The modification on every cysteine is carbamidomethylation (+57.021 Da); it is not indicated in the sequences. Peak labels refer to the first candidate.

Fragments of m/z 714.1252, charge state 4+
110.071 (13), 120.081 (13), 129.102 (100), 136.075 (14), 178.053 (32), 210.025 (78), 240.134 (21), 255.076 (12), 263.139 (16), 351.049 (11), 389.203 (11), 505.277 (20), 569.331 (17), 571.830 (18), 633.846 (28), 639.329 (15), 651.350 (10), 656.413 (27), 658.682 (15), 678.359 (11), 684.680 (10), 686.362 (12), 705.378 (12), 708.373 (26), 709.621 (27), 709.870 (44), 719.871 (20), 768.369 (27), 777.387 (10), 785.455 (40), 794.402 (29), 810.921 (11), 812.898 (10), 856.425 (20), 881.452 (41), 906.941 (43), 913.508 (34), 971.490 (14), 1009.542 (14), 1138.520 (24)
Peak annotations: 120.081 (b2-NH3++); 136.075 (immonium Y); 505.277 (y8++); 569.331 (y9++); 571.830 (b10++); 633.846 (y10++); 639.329 (y5); 656.413 (b6); 708.373 (b13++); 709.621 (prec-H2O++++); 709.870 (prec-NH3++++); 719.871 (y12++); 768.369 (y6); 777.387 (y13++); 785.455 (b7); 794.402 (b15++); 812.898 (y14++); 856.425 (y15++); 881.452 (y7); 906.941 (y16++); 913.508 (b8); 1009.542 (y8)
Match: RVISSIEQKTSADGN[Deamidated]EKKIEMVRAY [near certain, 98%]
Theoretical neutral mass: 2852.4702 Da; Precursor mass error: +0.5 ppm; Matched intensity: 57%; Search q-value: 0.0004; Taxon: Homo sapiens; Neutral mass: 2852.472 Da; Stretches of unproven order: R1-I6, G14-N15, M21-Y25

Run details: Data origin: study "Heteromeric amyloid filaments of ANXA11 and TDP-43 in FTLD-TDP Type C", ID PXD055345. Organism of origin: Homo sapiens. Conditions of this sample: material: prefrontal cortex, sarkosyl-insoluble filament extract; clinical group: FTLD-TDP type C; extract: sarkosyl-insoluble, chymotrypsin digest; fraction: 3. The protease used was chymotrypsin. Note that the data were acquired on Q Exactive Plus with HCD fragmentation.